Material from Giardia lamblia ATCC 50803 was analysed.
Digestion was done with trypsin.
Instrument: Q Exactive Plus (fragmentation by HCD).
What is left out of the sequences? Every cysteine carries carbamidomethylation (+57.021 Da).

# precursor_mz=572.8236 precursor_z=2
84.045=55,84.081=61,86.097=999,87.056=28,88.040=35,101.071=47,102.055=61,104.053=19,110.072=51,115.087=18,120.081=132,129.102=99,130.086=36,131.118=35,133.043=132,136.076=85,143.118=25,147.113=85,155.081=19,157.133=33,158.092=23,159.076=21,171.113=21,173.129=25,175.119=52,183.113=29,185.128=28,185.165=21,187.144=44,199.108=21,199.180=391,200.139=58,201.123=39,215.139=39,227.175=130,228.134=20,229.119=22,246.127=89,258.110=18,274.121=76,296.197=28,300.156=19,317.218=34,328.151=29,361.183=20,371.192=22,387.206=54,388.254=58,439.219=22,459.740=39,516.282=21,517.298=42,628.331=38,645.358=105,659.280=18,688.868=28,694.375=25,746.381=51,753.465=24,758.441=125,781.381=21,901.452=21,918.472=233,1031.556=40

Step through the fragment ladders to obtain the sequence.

In neutral form, the 2+ precursor at m/z 572.8236 has a mass of 1143.633 Da.

Start at 19.018 (water plus a proton) and follow the y series from the C-terminus:
y1 147.113: +128.095 = K
y3 317.218: +170.105 = maybe A + V, or G + L/I; order not shown
y4 388.254: +71.036 = A
y5 517.298: +129.044 = E
y6 645.358: +128.060 = Q
y7 758.441: +113.083 = L/I
y8 918.472: +160.031 = C(+57.02)
y9 1031.556: +113.084 = L/I
The whole peptide (MH+) lies 113.08 above the last y ion, matching L/I

From the N-terminus, the b series, with one proton (1.007) as its origin:
b2 227.175: +226.168 = possibly L/I + L/I
b3 387.206: +160.031 = C(+57.02)

Reading, N- to C-terminus: LLCLQEA<gap 170.105>K (unresolved stretches are given as masses). Any L could be I.

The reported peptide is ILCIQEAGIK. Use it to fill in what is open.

- GI: calculated 170.106, observed 170.105
Whole peptide: calculated 1143.632 Da, measured 1143.633.

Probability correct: 99%
Fragment assignments: 84.045 immonium E-18 | 84.081 immonium K-17 | 86.097 immonium L/I | 101.071 immonium Q | 102.055 immonium E | 129.102 y1-18 | 130.086 y1-17 | 133.043 immonium C(cam) | 143.118 int. GI-28 | 147.113 y1 | 171.113 int. GI | 199.180 a2 | 227.175 b2 | 246.127 int. LC-28 | 258.110 int. QE | 274.121 int. LC | 317.218 y3 | 371.192 int. IQE | 387.206 b3 | 388.254 y4 | 459.740 y8^2 | 516.282 y9^2 | 517.298 y5 | 628.331 y6-17 | 645.358 y6 | 758.441 y7 | 901.452 y8-17 | 918.472 y8 | 1031.556 y9